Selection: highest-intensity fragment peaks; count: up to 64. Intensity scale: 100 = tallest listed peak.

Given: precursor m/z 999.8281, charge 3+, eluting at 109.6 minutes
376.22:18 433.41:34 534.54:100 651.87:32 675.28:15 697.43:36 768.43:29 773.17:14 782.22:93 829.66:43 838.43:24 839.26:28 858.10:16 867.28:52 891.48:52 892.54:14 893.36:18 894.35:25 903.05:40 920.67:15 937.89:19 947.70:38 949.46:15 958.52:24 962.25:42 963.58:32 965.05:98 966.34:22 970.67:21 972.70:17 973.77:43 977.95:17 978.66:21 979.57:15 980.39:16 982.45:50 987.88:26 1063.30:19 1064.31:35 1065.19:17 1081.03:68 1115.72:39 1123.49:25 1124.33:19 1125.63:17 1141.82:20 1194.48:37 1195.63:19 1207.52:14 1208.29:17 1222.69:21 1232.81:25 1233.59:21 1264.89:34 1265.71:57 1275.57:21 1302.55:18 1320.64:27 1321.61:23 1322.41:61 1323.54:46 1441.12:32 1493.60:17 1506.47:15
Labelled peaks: 376.22 y1 | 433.41 y2 | 534.54 y3 | 697.43 y4 | 768.43 y5 | 773.17 b14-H2O^2 | 782.22 b14^2 | 829.66 b15-H2O^2 | 838.43 b15^2 | 839.26 y15^2 | 858.10 b16-H2O^2 | 867.28 b16^2 | 891.48 b6 | 892.54 b6 M+1 | 937.89 b18^2 | 972.70 y7 | 1115.72 b21^2 | 1123.49 y8 | 1124.33 y8 M+1 | 1194.48 y9 | 1195.63 y9 M+1 | 1207.52 b10 | 1232.81 b23^2 | 1265.71 y10 | 1302.55 b11-H2O or b25-H2O^2 | 1320.64 b11 or y25^2 | 1322.41 y11 | 1323.54 y11 M+1
Best hit: (+229.16)-QAFTDVATGSLGQGLGAAC(+47.98)GM(+15.99)AYTGK(+229.16) (0.90)
Calculated mass: 2996.4625 Da | Share of listed intensity explained: 49% | Cleavages seen: 14 of 25 | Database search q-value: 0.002 | From protein: Transketolase (Tkt, P40142) | Residues: 115-140 | Organism: Mus musculus | Precursor neutral mass: 2996.462 Da

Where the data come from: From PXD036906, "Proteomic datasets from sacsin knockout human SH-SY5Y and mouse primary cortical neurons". The sample originates from Mus musculus. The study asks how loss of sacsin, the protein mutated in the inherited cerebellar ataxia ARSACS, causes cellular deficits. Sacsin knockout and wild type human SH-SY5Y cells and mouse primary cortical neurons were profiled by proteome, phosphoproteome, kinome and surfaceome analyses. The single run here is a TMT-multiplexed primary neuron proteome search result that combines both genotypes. Proteins were proteolysed with trypsin. Fragmentation = CID. Fragment tolerance: 0.5 m/z.